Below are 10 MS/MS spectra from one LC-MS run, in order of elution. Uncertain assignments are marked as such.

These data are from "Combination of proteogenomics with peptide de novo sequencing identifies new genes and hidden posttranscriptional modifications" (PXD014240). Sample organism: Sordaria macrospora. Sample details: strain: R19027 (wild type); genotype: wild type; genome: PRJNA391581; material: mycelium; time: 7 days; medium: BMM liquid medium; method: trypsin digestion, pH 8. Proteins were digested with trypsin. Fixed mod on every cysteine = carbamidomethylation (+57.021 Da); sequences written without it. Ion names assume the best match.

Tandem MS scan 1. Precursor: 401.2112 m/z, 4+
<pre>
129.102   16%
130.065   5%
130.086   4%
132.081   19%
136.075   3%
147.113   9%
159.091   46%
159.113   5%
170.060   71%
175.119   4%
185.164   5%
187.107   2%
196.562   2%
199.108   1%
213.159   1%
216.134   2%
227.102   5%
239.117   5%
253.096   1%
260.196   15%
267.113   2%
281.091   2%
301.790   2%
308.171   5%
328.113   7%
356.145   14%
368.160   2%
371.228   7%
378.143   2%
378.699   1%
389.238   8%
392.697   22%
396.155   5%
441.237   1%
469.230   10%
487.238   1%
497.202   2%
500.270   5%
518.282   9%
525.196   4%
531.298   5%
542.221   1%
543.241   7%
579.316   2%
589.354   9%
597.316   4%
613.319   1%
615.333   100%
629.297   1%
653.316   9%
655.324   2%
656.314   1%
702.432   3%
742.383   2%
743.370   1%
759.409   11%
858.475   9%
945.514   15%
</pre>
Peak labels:
147.113 y1 +K
260.196 y2 +L
389.238 y3 +E
518.282 y4 +E
615.333 y5 +P
308.171 y5++
129.102 y1-H2O
130.086 y1-NH3
371.228 y3-H2O
500.270 y4-H2O
356.145 internal PEE
469.230 internal LPEE
Candidate sequences:
- LSVTCAQNLPEELK | high
Error: +1.6 ppm | Cleavages seen: 5 of 13 | Residues whose order the peaks leave open: L1-L9
Probable co-eluting peptide: SKPDDLSVLDEARR [z=4] - y1 175.119, b2 216.134, y4 531.298, b5 543.241, y6 759.409, y7 858.475, y8 945.514

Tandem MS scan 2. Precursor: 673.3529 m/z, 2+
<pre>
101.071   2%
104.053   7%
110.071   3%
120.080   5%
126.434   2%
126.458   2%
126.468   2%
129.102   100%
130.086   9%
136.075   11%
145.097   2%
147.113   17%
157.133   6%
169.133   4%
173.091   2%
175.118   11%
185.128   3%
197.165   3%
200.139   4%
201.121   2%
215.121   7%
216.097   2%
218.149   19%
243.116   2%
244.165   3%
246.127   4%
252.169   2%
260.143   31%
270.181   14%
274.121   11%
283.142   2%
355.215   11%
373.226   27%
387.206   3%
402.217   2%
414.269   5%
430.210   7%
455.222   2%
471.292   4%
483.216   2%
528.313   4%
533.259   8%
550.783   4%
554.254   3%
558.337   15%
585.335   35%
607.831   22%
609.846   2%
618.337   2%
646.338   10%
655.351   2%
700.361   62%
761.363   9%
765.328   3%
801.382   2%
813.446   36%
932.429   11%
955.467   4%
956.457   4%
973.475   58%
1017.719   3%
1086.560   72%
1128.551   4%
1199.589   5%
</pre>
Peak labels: none
Candidate sequences: not identified

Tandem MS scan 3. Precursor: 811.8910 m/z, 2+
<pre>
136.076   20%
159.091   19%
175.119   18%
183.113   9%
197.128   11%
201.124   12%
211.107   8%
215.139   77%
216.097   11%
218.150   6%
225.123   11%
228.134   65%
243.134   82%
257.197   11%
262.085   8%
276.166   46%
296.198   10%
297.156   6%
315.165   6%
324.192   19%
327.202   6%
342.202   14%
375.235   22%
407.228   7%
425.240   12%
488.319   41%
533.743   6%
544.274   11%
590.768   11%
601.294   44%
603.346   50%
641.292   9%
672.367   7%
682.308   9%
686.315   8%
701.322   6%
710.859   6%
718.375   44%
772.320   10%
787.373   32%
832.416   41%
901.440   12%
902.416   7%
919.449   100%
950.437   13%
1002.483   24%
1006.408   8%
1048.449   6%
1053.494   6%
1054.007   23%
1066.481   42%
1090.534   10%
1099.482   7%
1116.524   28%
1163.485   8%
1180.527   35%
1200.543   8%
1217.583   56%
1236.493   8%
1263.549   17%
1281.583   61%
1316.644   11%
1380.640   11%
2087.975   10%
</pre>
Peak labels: none
Candidate sequences: unknown

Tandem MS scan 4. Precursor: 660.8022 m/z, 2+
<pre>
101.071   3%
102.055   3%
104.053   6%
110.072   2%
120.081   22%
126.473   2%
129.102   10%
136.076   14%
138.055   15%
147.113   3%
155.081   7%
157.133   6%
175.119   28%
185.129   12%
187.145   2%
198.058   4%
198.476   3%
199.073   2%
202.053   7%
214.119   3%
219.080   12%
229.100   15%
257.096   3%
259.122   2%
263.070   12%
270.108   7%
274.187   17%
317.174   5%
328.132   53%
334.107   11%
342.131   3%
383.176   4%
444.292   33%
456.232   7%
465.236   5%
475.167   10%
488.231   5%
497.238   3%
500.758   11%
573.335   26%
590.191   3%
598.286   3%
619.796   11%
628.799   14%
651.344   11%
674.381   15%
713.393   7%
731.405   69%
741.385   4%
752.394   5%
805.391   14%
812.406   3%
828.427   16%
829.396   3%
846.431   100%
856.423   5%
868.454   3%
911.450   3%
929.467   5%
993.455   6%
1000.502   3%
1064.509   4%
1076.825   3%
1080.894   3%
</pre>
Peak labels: none
Candidate sequences: unidentified

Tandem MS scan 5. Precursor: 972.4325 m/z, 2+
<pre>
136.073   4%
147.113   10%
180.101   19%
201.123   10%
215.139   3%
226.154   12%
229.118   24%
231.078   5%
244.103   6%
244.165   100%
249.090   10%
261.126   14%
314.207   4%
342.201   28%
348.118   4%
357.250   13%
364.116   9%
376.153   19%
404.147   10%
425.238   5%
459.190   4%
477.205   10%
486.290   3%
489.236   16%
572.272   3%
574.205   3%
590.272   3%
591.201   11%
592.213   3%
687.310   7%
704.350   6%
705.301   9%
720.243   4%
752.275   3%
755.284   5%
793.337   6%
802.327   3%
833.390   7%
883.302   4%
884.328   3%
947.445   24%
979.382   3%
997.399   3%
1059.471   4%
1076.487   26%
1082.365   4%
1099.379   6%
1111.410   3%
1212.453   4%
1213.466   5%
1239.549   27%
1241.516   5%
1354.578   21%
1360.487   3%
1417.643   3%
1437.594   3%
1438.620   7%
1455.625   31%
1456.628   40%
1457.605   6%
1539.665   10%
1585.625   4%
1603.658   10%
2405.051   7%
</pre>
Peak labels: none
Candidate sequences: unknown

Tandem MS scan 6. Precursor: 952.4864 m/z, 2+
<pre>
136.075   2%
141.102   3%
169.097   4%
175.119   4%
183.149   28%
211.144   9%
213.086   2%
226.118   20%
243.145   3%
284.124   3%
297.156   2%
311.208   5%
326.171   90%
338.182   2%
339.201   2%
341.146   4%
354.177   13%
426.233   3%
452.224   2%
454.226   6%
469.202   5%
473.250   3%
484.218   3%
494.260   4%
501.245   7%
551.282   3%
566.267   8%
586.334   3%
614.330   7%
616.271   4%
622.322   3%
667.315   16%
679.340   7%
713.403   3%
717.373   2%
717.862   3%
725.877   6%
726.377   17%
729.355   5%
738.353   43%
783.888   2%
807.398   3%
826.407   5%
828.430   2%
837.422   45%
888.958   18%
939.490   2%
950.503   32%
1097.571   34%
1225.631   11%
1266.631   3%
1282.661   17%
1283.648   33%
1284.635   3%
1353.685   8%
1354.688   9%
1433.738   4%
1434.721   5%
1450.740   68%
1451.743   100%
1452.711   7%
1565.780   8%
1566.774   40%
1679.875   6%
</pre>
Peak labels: none
Candidate sequences: no peptide assigned

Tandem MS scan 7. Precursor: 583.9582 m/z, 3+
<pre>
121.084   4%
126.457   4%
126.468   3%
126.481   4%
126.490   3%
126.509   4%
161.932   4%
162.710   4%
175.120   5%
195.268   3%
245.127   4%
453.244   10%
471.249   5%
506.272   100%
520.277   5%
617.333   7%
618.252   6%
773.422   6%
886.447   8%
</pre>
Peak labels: none
Candidate sequences: unidentified

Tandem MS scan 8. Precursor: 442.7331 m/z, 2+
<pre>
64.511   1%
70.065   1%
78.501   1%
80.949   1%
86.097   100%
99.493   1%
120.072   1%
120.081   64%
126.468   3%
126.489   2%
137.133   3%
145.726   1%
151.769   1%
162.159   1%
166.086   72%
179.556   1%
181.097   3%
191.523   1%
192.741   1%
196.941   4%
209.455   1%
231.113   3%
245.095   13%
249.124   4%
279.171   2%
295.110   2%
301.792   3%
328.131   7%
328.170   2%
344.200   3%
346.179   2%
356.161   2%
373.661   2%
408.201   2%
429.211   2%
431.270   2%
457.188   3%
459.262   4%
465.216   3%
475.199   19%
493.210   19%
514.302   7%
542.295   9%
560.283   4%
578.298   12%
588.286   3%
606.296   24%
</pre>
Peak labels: none
Candidate sequences: not identified

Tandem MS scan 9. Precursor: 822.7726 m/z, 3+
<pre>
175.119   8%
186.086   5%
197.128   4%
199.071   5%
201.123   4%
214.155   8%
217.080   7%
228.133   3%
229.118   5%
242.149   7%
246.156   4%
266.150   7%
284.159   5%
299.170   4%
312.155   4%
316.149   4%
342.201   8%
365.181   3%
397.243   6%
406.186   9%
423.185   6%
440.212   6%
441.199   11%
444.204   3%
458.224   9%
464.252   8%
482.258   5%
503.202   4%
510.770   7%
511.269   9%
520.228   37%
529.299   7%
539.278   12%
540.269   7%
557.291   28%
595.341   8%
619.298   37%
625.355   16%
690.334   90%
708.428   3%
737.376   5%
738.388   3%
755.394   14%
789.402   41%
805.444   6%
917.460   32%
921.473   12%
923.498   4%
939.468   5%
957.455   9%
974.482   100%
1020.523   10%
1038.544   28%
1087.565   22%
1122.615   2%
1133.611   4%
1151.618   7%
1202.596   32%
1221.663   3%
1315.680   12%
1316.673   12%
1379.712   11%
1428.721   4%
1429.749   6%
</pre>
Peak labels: none
Candidate sequences: no reliable match

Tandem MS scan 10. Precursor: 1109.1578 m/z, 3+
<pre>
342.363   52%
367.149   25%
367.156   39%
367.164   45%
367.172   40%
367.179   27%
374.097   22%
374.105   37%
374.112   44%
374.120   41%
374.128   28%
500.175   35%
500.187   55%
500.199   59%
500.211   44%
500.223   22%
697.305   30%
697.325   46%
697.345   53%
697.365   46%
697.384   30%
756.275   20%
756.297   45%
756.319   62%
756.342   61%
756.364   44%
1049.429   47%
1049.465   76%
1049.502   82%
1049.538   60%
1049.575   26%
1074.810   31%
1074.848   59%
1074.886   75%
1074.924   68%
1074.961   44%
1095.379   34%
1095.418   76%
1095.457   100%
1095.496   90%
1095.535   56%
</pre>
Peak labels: none
Candidate sequences: no reliable match